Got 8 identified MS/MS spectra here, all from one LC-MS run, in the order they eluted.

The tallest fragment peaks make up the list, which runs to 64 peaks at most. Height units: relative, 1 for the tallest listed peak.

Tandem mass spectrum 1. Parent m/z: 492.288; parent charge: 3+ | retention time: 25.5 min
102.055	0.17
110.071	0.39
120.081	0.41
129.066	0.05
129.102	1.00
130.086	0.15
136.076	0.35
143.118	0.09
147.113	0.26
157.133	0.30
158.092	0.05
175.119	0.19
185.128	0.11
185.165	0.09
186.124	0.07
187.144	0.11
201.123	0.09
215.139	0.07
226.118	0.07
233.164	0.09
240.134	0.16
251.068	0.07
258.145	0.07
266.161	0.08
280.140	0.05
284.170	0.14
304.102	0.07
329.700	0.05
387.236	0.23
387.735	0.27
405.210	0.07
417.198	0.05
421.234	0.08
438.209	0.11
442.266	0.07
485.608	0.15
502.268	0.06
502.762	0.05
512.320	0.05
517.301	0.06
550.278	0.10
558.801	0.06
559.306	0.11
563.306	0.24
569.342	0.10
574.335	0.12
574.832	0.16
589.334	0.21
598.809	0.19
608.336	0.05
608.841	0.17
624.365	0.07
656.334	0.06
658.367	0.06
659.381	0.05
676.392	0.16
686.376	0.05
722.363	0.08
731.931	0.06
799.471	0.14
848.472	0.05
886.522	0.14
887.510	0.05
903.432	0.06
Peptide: ALEKFPLLAAHHK (99%)
Fragment matches:
102.055	0.17 = imm(E)
110.071	0.39 = imm(H)
120.081	0.41 = imm(F)
129.066	0.05 = unassigned
129.102	1.00 = y1-18
130.086	0.15 = y1-17
136.076	0.35 = unassigned
143.118	0.09 = unassigned
147.113	0.26 = y1
157.133	0.30 = a2
158.092	0.05 = unassigned
175.119	0.19 = unassigned
185.128	0.11 = b2
185.165	0.09 = unassigned
186.124	0.07 = unassigned
187.144	0.11 = unassigned
201.123	0.09 = unassigned
215.139	0.07 = unassigned
226.118	0.07 = unassigned
233.164	0.09 = unassigned
240.134	0.16 = unassigned
251.068	0.07 = unassigned
258.145	0.07 = unassigned
266.161	0.08 = y2-18
280.140	0.05 = AAH internal
284.170	0.14 = y2
304.102	0.07 = unassigned
329.700	0.05 = unassigned
387.236	0.23 = unassigned
387.735	0.27 = unassigned
405.210	0.07 = EKF internal
417.198	0.05 = AAHH internal
421.234	0.08 = y3
438.209	0.11 = unassigned
442.266	0.07 = b4
485.608	0.15 = unassigned
502.268	0.06 = EKFP internal
502.762	0.05 = unassigned
512.320	0.05 = unassigned
517.301	0.06 = y9^2
550.278	0.10 = unassigned
558.801	0.06 = unassigned
559.306	0.11 = unassigned
563.306	0.24 = y5
569.342	0.10 = unassigned
574.335	0.12 = unassigned
574.832	0.16 = unassigned
589.334	0.21 = b5
598.809	0.19 = unassigned
608.336	0.05 = unassigned
608.841	0.17 = unassigned
624.365	0.07 = unassigned
656.334	0.06 = unassigned
658.367	0.06 = unassigned
659.381	0.05 = unassigned
676.392	0.16 = y6
686.376	0.05 = b6
722.363	0.08 = unassigned
731.931	0.06 = unassigned
799.471	0.14 = b7
848.472	0.05 = unassigned
886.522	0.14 = y8
887.510	0.05 = unassigned
903.432	0.06 = unassigned

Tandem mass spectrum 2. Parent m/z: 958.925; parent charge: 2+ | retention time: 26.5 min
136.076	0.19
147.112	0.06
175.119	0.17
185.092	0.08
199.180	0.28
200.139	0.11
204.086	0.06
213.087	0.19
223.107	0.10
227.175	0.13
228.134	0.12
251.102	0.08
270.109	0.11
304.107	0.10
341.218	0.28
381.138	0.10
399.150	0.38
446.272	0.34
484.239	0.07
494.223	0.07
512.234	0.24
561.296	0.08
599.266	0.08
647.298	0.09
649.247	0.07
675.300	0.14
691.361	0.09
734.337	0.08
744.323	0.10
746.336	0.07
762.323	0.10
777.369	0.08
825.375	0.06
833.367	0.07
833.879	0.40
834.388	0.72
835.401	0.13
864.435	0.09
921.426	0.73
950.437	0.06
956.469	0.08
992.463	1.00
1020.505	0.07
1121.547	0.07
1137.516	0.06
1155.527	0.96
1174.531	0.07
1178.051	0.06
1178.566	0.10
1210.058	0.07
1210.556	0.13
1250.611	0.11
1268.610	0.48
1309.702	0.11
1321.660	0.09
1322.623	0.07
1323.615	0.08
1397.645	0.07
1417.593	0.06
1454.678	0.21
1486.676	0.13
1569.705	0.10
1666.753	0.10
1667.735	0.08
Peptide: YSPDGELYASGSEDGTLR (99%)
Fragment matches:
136.076	0.19 = imm(Y)
147.112	0.06 = unassigned
175.119	0.17 = y1
185.092	0.08 = SP internal
199.180	0.28 = unassigned
200.139	0.11 = unassigned
204.086	0.06 = unassigned
213.087	0.19 = PD internal
223.107	0.10 = a2
227.175	0.13 = unassigned
228.134	0.12 = unassigned
251.102	0.08 = b2
270.109	0.11 = PDG internal
304.107	0.10 = unassigned
341.218	0.28 = unassigned
381.138	0.10 = unassigned
399.150	0.38 = PDGE internal
446.272	0.34 = y4
484.239	0.07 = unassigned
494.223	0.07 = unassigned
512.234	0.24 = PDGEL internal
561.296	0.08 = y5
599.266	0.08 = unassigned
647.298	0.09 = unassigned
649.247	0.07 = b6
675.300	0.14 = PDGELY internal
691.361	0.09 = unassigned
734.337	0.08 = a7
744.323	0.10 = b7-18
746.336	0.07 = unassigned
762.323	0.10 = b7
777.369	0.08 = y7
825.375	0.06 = y16-17^2
833.367	0.07 = unassigned
833.879	0.40 = y16^2
834.388	0.72 = y8
835.401	0.13 = unassigned
864.435	0.09 = unassigned
921.426	0.73 = y9
950.437	0.06 = unassigned
956.469	0.08 = unassigned
992.463	1.00 = y10
1020.505	0.07 = unassigned
1121.547	0.07 = unassigned
1137.516	0.06 = y11-18
1155.527	0.96 = y11
1174.531	0.07 = unassigned
1178.051	0.06 = unassigned
1178.566	0.10 = unassigned
1210.058	0.07 = unassigned
1210.556	0.13 = unassigned
1250.611	0.11 = y12-18
1268.610	0.48 = y12
1309.702	0.11 = unassigned
1321.660	0.09 = unassigned
1322.623	0.07 = unassigned
1323.615	0.08 = unassigned
1397.645	0.07 = y13
1417.593	0.06 = unassigned
1454.678	0.21 = y14
1486.676	0.13 = unassigned
1569.705	0.10 = y15
1666.753	0.10 = y16
1667.735	0.08 = unassigned

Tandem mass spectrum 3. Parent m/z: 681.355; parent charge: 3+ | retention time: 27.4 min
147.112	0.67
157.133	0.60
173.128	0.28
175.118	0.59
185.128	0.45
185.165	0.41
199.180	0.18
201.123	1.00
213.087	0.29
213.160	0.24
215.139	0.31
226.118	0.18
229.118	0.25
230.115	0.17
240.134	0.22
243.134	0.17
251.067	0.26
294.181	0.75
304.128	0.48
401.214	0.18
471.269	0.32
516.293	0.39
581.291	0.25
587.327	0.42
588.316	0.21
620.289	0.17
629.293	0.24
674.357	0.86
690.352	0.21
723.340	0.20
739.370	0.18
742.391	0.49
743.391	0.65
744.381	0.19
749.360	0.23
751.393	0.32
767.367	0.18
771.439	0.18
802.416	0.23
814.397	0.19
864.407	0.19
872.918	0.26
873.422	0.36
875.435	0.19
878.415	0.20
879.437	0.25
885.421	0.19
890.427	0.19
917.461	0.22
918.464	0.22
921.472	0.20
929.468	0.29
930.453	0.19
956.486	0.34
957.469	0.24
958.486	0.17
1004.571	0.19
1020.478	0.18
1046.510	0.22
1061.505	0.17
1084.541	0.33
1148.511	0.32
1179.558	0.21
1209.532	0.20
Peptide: ALLNNSHLYHQAVTADFK (90%)
Fragment matches:
147.112	0.67 = y1
157.133	0.60 = a2
173.128	0.28 = unassigned
175.118	0.59 = unassigned
185.128	0.45 = b2
185.165	0.41 = unassigned
199.180	0.18 = unassigned
201.123	1.00 = unassigned
213.087	0.29 = unassigned
213.160	0.24 = unassigned
215.139	0.31 = unassigned
226.118	0.18 = unassigned
229.118	0.25 = unassigned
230.115	0.17 = unassigned
240.134	0.22 = unassigned
243.134	0.17 = unassigned
251.067	0.26 = unassigned
294.181	0.75 = y2
304.128	0.48 = unassigned
401.214	0.18 = unassigned
471.269	0.32 = unassigned
516.293	0.39 = unassigned
581.291	0.25 = y5
587.327	0.42 = unassigned
588.316	0.21 = unassigned
620.289	0.17 = unassigned
629.293	0.24 = unassigned
674.357	0.86 = unassigned
690.352	0.21 = unassigned
723.340	0.20 = unassigned
739.370	0.18 = unassigned
742.391	0.49 = unassigned
743.391	0.65 = unassigned
744.381	0.19 = unassigned
749.360	0.23 = unassigned
751.393	0.32 = y7
767.367	0.18 = unassigned
771.439	0.18 = unassigned
802.416	0.23 = unassigned
814.397	0.19 = unassigned
864.407	0.19 = y15-17^2
872.918	0.26 = y15^2
873.422	0.36 = y15^2 iso1
875.435	0.19 = unassigned
878.415	0.20 = unassigned
879.437	0.25 = unassigned
885.421	0.19 = unassigned
890.427	0.19 = unassigned
917.461	0.22 = unassigned
918.464	0.22 = unassigned
921.472	0.20 = unassigned
929.468	0.29 = y16^2
930.453	0.19 = unassigned
956.486	0.34 = unassigned
957.469	0.24 = unassigned
958.486	0.17 = unassigned
1004.571	0.19 = unassigned
1020.478	0.18 = unassigned
1046.510	0.22 = unassigned
1061.505	0.17 = unassigned
1084.541	0.33 = unassigned
1148.511	0.32 = unassigned
1179.558	0.21 = y10
1209.532	0.20 = unassigned

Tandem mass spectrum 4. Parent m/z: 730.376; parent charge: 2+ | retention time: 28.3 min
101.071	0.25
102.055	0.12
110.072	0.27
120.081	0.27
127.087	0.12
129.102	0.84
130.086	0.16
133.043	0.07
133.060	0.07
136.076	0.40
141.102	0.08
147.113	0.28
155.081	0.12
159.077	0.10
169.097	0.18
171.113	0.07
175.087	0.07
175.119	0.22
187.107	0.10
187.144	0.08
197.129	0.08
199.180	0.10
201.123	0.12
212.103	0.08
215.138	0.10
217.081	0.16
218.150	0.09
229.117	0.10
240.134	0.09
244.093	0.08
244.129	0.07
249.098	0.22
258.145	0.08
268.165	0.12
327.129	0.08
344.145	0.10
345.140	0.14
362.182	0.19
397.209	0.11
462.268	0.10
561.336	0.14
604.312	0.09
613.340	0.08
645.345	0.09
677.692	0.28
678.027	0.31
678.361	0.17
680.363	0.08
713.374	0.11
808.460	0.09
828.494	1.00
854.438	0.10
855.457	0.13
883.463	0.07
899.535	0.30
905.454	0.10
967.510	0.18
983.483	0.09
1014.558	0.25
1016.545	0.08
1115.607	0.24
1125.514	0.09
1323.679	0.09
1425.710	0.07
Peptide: TDQTDAPGIVSSLR (99%)
Fragment matches:
101.071	0.25 = imm(Q)
102.055	0.12 = unassigned
110.072	0.27 = unassigned
120.081	0.27 = unassigned
127.087	0.12 = unassigned
129.102	0.84 = unassigned
130.086	0.16 = unassigned
133.043	0.07 = unassigned
133.060	0.07 = unassigned
136.076	0.40 = unassigned
141.102	0.08 = unassigned
147.113	0.28 = unassigned
155.081	0.12 = unassigned
159.077	0.10 = unassigned
169.097	0.18 = unassigned
171.113	0.07 = unassigned
175.087	0.07 = unassigned
175.119	0.22 = y1
187.107	0.10 = unassigned
187.144	0.08 = unassigned
197.129	0.08 = unassigned
199.180	0.10 = unassigned
201.123	0.12 = unassigned
212.103	0.08 = unassigned
215.138	0.10 = unassigned
217.081	0.16 = b2
218.150	0.09 = unassigned
229.117	0.10 = unassigned
240.134	0.09 = unassigned
244.093	0.08 = unassigned
244.129	0.07 = unassigned
249.098	0.22 = unassigned
258.145	0.08 = unassigned
268.165	0.12 = PGI internal
327.129	0.08 = b3-18
344.145	0.10 = unassigned
345.140	0.14 = b3
362.182	0.19 = unassigned
397.209	0.11 = unassigned
462.268	0.10 = y4
561.336	0.14 = y5
604.312	0.09 = unassigned
613.340	0.08 = unassigned
645.345	0.09 = unassigned
677.692	0.28 = unassigned
678.027	0.31 = unassigned
678.361	0.17 = unassigned
680.363	0.08 = unassigned
713.374	0.11 = unassigned
808.460	0.09 = unassigned
828.494	1.00 = y8
854.438	0.10 = unassigned
855.457	0.13 = unassigned
883.463	0.07 = unassigned
899.535	0.30 = y9
905.454	0.10 = unassigned
967.510	0.18 = unassigned
983.483	0.09 = unassigned
1014.558	0.25 = y10
1016.545	0.08 = unassigned
1115.607	0.24 = y11
1125.514	0.09 = unassigned
1323.679	0.09 = unassigned
1425.710	0.07 = unassigned

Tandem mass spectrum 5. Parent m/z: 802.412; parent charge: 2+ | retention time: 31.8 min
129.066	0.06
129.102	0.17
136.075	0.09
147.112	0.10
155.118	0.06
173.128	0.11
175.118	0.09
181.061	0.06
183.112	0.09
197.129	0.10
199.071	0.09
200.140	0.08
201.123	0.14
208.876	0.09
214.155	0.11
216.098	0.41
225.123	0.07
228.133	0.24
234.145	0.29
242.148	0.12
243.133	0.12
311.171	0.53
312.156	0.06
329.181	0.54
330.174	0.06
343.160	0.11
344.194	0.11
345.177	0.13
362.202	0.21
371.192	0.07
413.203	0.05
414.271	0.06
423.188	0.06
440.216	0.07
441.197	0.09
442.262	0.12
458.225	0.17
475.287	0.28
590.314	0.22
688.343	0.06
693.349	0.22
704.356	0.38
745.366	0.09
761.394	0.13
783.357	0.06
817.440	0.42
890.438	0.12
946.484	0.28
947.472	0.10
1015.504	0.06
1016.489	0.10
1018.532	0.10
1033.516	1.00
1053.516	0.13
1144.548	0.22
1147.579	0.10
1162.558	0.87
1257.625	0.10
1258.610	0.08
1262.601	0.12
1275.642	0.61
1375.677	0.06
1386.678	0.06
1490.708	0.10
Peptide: ISQLESELNDLQSK (99%)
Fragment matches:
129.066	0.06 = unassigned
129.102	0.17 = y1-18
136.075	0.09 = unassigned
147.112	0.10 = y1
155.118	0.06 = unassigned
173.128	0.11 = a2
175.118	0.09 = unassigned
181.061	0.06 = unassigned
183.112	0.09 = b2-18
197.129	0.10 = unassigned
199.071	0.09 = unassigned
200.140	0.08 = unassigned
201.123	0.14 = b2
208.876	0.09 = unassigned
214.155	0.11 = QL-28 internal
216.098	0.41 = SQ internal
225.123	0.07 = LE-18 internal
228.133	0.24 = unassigned
234.145	0.29 = y2
242.148	0.12 = QL internal
243.133	0.12 = LE internal
311.171	0.53 = b3-18
312.156	0.06 = b3-17
329.181	0.54 = b3
330.174	0.06 = unassigned
343.160	0.11 = LND internal
344.194	0.11 = y3-18
345.177	0.13 = y3-17
362.202	0.21 = y3
371.192	0.07 = QLE internal
413.203	0.05 = unassigned
414.271	0.06 = a4
423.188	0.06 = unassigned
440.216	0.07 = unassigned
441.197	0.09 = unassigned
442.262	0.12 = b4
458.225	0.17 = SQLE internal
475.287	0.28 = y4
590.314	0.22 = y5
688.343	0.06 = unassigned
693.349	0.22 = y12-18^2
704.356	0.38 = y6
745.366	0.09 = unassigned
761.394	0.13 = unassigned
783.357	0.06 = unassigned
817.440	0.42 = y7
890.438	0.12 = unassigned
946.484	0.28 = y8
947.472	0.10 = unassigned
1015.504	0.06 = y9-18
1016.489	0.10 = y9-17
1018.532	0.10 = unassigned
1033.516	1.00 = y9
1053.516	0.13 = unassigned
1144.548	0.22 = y10-18
1147.579	0.10 = unassigned
1162.558	0.87 = y10
1257.625	0.10 = y11-18
1258.610	0.08 = y11-17
1262.601	0.12 = unassigned
1275.642	0.61 = y11
1375.677	0.06 = unassigned
1386.678	0.06 = y12-17
1490.708	0.10 = unassigned
Further peaks fit a co-eluting peptide: INLDEKEYFIYR/2 at m/z 801.91, with 175.118 = y1, 228.133 = b2, 761.394 = y5, 890.438 = y6, 1018.532 = y7, 1147.579 = y8, 1262.601 = y9

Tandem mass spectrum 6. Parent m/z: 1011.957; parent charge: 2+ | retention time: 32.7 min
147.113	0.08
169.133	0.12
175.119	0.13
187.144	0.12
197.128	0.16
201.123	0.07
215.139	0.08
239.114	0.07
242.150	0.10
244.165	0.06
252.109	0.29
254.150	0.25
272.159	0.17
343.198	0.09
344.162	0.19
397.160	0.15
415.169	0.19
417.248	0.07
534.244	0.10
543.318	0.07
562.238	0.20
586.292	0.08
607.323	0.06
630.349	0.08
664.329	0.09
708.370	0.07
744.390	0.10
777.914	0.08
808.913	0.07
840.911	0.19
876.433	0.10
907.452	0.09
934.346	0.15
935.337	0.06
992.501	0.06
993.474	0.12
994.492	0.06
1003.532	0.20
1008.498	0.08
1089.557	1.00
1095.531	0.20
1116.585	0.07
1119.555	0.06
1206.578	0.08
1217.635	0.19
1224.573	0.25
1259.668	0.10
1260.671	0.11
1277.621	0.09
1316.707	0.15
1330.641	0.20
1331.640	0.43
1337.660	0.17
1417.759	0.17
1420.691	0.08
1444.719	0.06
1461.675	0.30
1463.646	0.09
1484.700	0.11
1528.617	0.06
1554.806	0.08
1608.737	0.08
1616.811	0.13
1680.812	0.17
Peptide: HNYFPC[Carbamidomethyl]DPPYVTDELR (90%)
Fragment matches:
147.113	0.08 = unassigned
169.133	0.12 = unassigned
175.119	0.13 = y1
187.144	0.12 = unassigned
197.128	0.16 = unassigned
201.123	0.07 = unassigned
215.139	0.08 = unassigned
239.114	0.07 = unassigned
242.150	0.10 = unassigned
244.165	0.06 = unassigned
252.109	0.29 = b2
254.150	0.25 = unassigned
272.159	0.17 = unassigned
343.198	0.09 = unassigned
344.162	0.19 = unassigned
397.160	0.15 = b3-18
415.169	0.19 = b3
417.248	0.07 = y3
534.244	0.10 = a4
543.318	0.07 = unassigned
562.238	0.20 = b4
586.292	0.08 = unassigned
607.323	0.06 = unassigned
630.349	0.08 = unassigned
664.329	0.09 = unassigned
708.370	0.07 = unassigned
744.390	0.10 = unassigned
777.914	0.08 = unassigned
808.913	0.07 = unassigned
840.911	0.19 = unassigned
876.433	0.10 = unassigned
907.452	0.09 = unassigned
934.346	0.15 = b7
935.337	0.06 = unassigned
992.501	0.06 = y8
993.474	0.12 = unassigned
994.492	0.06 = unassigned
1003.532	0.20 = unassigned
1008.498	0.08 = unassigned
1089.557	1.00 = y9
1095.531	0.20 = unassigned
1116.585	0.07 = unassigned
1119.555	0.06 = unassigned
1206.578	0.08 = unassigned
1217.635	0.19 = unassigned
1224.573	0.25 = unassigned
1259.668	0.10 = unassigned
1260.671	0.11 = unassigned
1277.621	0.09 = unassigned
1316.707	0.15 = unassigned
1330.641	0.20 = unassigned
1331.640	0.43 = unassigned
1337.660	0.17 = unassigned
1417.759	0.17 = unassigned
1420.691	0.08 = unassigned
1444.719	0.06 = unassigned
1461.675	0.30 = y12
1463.646	0.09 = unassigned
1484.700	0.11 = unassigned
1528.617	0.06 = unassigned
1554.806	0.08 = unassigned
1608.737	0.08 = y13
1616.811	0.13 = unassigned
1680.812	0.17 = unassigned

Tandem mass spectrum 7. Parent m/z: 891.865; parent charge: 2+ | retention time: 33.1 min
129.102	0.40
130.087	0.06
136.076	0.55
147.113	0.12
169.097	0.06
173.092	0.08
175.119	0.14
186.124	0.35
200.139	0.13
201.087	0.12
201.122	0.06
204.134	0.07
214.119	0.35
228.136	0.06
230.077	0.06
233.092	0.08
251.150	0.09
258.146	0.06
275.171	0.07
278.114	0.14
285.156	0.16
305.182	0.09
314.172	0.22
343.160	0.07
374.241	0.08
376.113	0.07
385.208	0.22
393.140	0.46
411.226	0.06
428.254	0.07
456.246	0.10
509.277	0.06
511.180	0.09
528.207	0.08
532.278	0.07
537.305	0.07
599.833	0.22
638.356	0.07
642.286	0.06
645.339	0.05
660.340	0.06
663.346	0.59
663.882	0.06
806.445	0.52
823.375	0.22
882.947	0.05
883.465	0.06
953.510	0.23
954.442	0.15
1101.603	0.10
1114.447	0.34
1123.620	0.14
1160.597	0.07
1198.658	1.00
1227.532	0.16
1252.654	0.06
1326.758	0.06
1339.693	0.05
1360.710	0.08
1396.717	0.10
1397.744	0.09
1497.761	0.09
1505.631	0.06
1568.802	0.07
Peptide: YNDYLC[Carbamidomethyl]MC[Carbamidomethyl]PGGFTGK (99%)
Fragment matches:
129.102	0.40 = y1-18
130.087	0.06 = y1-17
136.076	0.55 = imm(Y)
147.113	0.12 = y1
169.097	0.06 = unassigned
173.092	0.08 = unassigned
175.119	0.14 = unassigned
186.124	0.35 = y2-18
200.139	0.13 = unassigned
201.087	0.12 = unassigned
201.122	0.06 = unassigned
204.134	0.07 = y2
214.119	0.35 = unassigned
228.136	0.06 = unassigned
230.077	0.06 = unassigned
233.092	0.08 = unassigned
251.150	0.09 = unassigned
258.146	0.06 = unassigned
275.171	0.07 = unassigned
278.114	0.14 = b2
285.156	0.16 = unassigned
305.182	0.09 = y3
314.172	0.22 = unassigned
343.160	0.07 = unassigned
374.241	0.08 = unassigned
376.113	0.07 = b3-17
385.208	0.22 = unassigned
393.140	0.46 = b3
411.226	0.06 = unassigned
428.254	0.07 = unassigned
456.246	0.10 = unassigned
509.277	0.06 = y5
511.180	0.09 = unassigned
528.207	0.08 = unassigned
532.278	0.07 = unassigned
537.305	0.07 = unassigned
599.833	0.22 = unassigned
638.356	0.07 = unassigned
642.286	0.06 = unassigned
645.339	0.05 = y7-18
660.340	0.06 = unassigned
663.346	0.59 = y7
663.882	0.06 = unassigned
806.445	0.52 = unassigned
823.375	0.22 = y8
882.947	0.05 = unassigned
883.465	0.06 = unassigned
953.510	0.23 = unassigned
954.442	0.15 = unassigned
1101.603	0.10 = unassigned
1114.447	0.34 = y10
1123.620	0.14 = unassigned
1160.597	0.07 = unassigned
1198.658	1.00 = unassigned
1227.532	0.16 = y11
1252.654	0.06 = unassigned
1326.758	0.06 = unassigned
1339.693	0.05 = unassigned
1360.710	0.08 = unassigned
1396.717	0.10 = unassigned
1397.744	0.09 = unassigned
1497.761	0.09 = unassigned
1505.631	0.06 = y13
1568.802	0.07 = unassigned
Further peaks fit a co-eluting peptide: NVATGSEGLFPATYVQK/2 at m/z 891.45, with 214.119 = b2, 275.171 = y2, 285.156 = b3, 374.241 = y3, 537.305 = y4, 806.445 = y7, 953.510 = y8, 1123.620 = y10, 1252.654 = y11, 1339.693 = y12, 1396.717 = y13, 1497.761 = y14, 1568.802 = y15

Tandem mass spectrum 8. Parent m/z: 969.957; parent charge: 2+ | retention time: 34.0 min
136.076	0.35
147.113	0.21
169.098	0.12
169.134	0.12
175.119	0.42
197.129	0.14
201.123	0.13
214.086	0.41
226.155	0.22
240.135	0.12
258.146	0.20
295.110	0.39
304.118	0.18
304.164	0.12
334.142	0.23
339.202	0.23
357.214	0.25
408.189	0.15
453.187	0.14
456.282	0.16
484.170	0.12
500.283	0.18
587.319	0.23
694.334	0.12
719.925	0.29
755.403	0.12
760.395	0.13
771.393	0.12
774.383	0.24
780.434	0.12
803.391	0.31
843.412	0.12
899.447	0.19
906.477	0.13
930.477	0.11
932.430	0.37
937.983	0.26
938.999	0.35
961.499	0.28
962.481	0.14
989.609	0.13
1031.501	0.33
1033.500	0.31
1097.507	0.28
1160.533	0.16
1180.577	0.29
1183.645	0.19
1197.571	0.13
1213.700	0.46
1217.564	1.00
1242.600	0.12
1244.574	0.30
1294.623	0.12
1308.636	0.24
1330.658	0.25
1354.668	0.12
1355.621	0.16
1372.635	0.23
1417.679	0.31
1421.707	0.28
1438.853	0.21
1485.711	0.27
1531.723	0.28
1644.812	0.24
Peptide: FM[Oxidation]LNSLGEVESESPVER (99%)
Fragment matches:
136.076	0.35 = unassigned
147.113	0.21 = unassigned
169.098	0.12 = unassigned
169.134	0.12 = unassigned
175.119	0.42 = y1
197.129	0.14 = unassigned
201.123	0.13 = unassigned
214.086	0.41 = unassigned
226.155	0.22 = unassigned
240.135	0.12 = SLG-18 internal
258.146	0.20 = SLG internal
295.110	0.39 = b2
304.118	0.18 = unassigned
304.164	0.12 = y2
334.142	0.23 = unassigned
339.202	0.23 = unassigned
357.214	0.25 = unassigned
408.189	0.15 = b3
453.187	0.14 = unassigned
456.282	0.16 = unassigned
484.170	0.12 = unassigned
500.283	0.18 = y4
587.319	0.23 = y5
694.334	0.12 = unassigned
719.925	0.29 = unassigned
755.403	0.12 = unassigned
760.395	0.13 = unassigned
771.393	0.12 = unassigned
774.383	0.24 = unassigned
780.434	0.12 = unassigned
803.391	0.31 = y7
843.412	0.12 = unassigned
899.447	0.19 = unassigned
906.477	0.13 = unassigned
930.477	0.11 = unassigned
932.430	0.37 = y8
937.983	0.26 = unassigned
938.999	0.35 = unassigned
961.499	0.28 = unassigned
962.481	0.14 = unassigned
989.609	0.13 = unassigned
1031.501	0.33 = y9
1033.500	0.31 = unassigned
1097.507	0.28 = unassigned
1160.533	0.16 = y10
1180.577	0.29 = unassigned
1183.645	0.19 = unassigned
1197.571	0.13 = unassigned
1213.700	0.46 = unassigned
1217.564	1.00 = y11
1242.600	0.12 = unassigned
1244.574	0.30 = unassigned
1294.623	0.12 = unassigned
1308.636	0.24 = unassigned
1330.658	0.25 = y12
1354.668	0.12 = unassigned
1355.621	0.16 = unassigned
1372.635	0.23 = unassigned
1417.679	0.31 = y13
1421.707	0.28 = unassigned
1438.853	0.21 = unassigned
1485.711	0.27 = unassigned
1531.723	0.28 = y14
1644.812	0.24 = y15

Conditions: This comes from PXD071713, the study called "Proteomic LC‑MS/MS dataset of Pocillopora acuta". Sample from Pocillopora acuta. Proteolysis was carried out with trypsin. Acquired on Q Exactive HF with HCD.